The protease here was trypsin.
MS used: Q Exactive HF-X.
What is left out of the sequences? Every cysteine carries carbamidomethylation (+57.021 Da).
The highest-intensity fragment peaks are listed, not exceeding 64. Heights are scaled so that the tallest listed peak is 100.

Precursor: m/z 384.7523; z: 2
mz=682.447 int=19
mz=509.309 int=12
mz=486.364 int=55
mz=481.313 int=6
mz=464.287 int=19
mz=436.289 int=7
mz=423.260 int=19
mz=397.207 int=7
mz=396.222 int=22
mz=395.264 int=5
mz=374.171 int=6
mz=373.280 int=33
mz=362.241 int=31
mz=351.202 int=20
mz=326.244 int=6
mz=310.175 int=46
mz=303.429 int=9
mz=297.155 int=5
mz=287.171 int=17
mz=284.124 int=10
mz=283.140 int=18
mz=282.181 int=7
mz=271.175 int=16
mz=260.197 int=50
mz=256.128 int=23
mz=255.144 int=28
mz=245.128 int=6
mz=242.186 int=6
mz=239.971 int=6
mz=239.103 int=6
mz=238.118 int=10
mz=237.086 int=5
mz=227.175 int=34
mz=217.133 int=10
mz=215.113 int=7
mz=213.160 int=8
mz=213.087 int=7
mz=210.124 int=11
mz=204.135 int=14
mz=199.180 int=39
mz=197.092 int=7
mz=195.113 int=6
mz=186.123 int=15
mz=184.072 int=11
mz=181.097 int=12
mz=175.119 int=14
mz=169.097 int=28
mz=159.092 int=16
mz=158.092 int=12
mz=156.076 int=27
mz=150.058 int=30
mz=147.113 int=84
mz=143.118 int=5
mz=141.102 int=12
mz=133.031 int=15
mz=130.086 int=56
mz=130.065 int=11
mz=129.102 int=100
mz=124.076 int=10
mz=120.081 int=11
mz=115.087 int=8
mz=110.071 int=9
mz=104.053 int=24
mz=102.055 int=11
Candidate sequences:
  NS[-18.0106]VLLIK - good, 85%
Modifications: dehydration on S2
Molecular formula: C36H65N9O9
Intensity explained: 44%
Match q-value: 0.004
Observed mass: 767.490 Da
Interpreted peaks: 129.102 -> y1-H2O, 147.113 -> y1, 130.086 -> y1-NH3, 486.364 -> y4, 260.197 -> y2, 373.280 -> y3, 255.144 -> a3, 156.076 -> a2, 396.222 -> b4, 283.140 -> b3, 509.309 -> b5, 184.072 -> b2, 282.181 -> int S[-18.0106]VL, 242.186 -> y2-H2O, 481.313 -> a5, 326.244 -> int VLL, 395.264 -> int S[-18.0106]VLL